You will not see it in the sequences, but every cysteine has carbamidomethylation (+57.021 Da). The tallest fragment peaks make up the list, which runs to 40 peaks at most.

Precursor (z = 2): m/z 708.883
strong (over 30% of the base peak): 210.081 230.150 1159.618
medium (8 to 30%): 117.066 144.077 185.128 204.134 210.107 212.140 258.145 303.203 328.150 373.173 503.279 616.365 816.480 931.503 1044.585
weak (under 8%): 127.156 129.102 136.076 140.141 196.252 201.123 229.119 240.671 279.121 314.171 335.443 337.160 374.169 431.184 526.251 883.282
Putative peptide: not identified

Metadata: Material from Plasmodium berghei anka was analysed. Sample details: strain: ANKA; extract: immunoprecipitation (on-bead digest). The instrument was Q Exactive HF.